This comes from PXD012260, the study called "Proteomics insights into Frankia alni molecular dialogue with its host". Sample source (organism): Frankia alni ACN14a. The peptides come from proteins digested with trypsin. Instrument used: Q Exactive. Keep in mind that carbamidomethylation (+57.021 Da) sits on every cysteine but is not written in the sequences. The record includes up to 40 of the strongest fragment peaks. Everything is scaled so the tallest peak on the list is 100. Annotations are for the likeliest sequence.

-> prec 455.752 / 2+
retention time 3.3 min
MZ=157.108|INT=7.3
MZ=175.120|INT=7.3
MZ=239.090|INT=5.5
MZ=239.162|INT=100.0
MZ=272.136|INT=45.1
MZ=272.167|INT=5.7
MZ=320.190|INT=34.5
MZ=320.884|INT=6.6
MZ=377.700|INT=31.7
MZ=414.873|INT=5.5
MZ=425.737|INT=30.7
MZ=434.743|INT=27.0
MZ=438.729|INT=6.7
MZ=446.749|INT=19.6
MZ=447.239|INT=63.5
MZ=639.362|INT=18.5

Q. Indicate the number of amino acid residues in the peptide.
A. Length: 7 residues.

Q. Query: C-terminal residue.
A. Arginine (R)

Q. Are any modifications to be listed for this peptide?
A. None.

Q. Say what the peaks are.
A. y_1-H2O (157.108) | y_1 (175.120) | b_2 (272.136) | y_2 (272.167) | y_5 2+ (320.190) | y_6 2+ (377.700) | parent-H2O 2+ (446.749) | parent-NH3 2+ (447.239) | y_5 (639.362)

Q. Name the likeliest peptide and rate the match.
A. RDPNRPR
Certainty: 95%

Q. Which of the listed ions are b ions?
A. b2.

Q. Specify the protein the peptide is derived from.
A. LexA repressor (lexA, Q0RDY1), residues 84 to 90.

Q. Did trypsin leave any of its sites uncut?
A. Missed sites: 1, after R1.

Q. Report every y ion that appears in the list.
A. y1, y2, y5 and y6.